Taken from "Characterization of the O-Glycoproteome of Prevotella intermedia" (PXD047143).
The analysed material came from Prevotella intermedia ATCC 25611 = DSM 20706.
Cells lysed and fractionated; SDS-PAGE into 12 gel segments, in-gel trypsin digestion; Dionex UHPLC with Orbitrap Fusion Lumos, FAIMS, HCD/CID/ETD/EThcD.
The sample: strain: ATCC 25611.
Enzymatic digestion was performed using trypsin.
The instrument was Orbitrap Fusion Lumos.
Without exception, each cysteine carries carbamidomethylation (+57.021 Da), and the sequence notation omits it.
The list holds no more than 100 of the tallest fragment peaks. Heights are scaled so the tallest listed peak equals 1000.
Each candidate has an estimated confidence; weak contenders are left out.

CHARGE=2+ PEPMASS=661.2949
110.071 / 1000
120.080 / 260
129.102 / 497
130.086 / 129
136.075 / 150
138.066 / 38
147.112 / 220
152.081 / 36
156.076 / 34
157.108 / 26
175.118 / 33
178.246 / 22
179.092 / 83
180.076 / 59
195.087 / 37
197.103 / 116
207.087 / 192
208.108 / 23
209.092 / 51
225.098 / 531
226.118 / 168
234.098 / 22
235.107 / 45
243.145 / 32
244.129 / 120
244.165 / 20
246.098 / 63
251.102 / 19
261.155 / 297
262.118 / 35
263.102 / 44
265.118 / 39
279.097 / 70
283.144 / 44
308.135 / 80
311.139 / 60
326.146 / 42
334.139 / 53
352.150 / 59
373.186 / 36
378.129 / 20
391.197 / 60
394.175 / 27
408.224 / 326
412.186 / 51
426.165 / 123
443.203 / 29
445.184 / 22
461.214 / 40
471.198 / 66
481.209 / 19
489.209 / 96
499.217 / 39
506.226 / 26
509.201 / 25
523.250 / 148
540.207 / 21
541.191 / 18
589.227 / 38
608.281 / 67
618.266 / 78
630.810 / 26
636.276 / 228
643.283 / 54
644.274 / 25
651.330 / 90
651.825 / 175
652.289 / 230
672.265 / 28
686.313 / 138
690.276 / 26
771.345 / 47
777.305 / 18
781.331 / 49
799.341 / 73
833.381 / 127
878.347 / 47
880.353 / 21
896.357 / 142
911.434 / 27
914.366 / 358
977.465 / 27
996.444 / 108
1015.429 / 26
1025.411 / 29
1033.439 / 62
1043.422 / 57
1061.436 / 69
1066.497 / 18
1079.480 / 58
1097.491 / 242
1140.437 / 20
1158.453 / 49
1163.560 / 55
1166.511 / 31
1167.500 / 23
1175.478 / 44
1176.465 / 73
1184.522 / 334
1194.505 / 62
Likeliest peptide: HSTYFYDFNK
P(correct): 99%
Chemical formula: C63H80N14O18 | Theoretical neutral mass: 1320.5775 Da | Precursor mass error: -1.7 ppm | Explained intensity: 82% | Bond coverage: 9 of 9 | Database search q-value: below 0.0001 | Order not fixed by the main ion series: none
Peak annotations: 110.071: Imm-H; 120.080: Imm-F; 129.102: y1-H2O; 130.086: y1-NH3; 136.075: Imm-Y; 147.112: y1; 197.103: a2; 207.087: b2-H2O; 225.098: b2; 235.107: DF-CO internal; 243.145: y2-H2O; 244.129: y2-NH3; 251.102: YD-CO internal; 261.155: y2; 262.118: FN internal; 263.102: DF internal; 265.118: TY internal; 279.097: YD internal; 283.144: YF-CO internal; 308.135: b3-H2O; 311.139: YF internal; 326.146: b3; 334.139: STY-H2O internal; 352.150: STY internal; 391.197: y3-NH3; 394.175: TYF-H2O internal; 408.224: y3; 412.186: TYF internal; 426.165: FYD internal; 461.214: a4; 471.198: b4-H2O; 489.209: b4; 499.217: STYF internal; 506.226: y4-NH3; 523.250: y4; 540.207: YDFN internal; 589.227: YFYD internal; 608.281: a5; 618.266: b5-H2O; 636.276: b5; 652.289: precursor-H2O 2+; 686.313: y5; 771.345: a6; 781.331: b6-H2O; 799.341: b6; 833.381: y6; 896.357: b7-H2O; 914.366: b7; 996.444: y7; 1033.439: a8; 1043.422: b8-H2O; 1061.436: b8; 1079.480: y8-H2O; 1097.491: y8; 1158.453: b9-NH3; 1166.511: y9-H2O; 1167.500: y9-NH3; 1175.478: b9; 1184.522: y9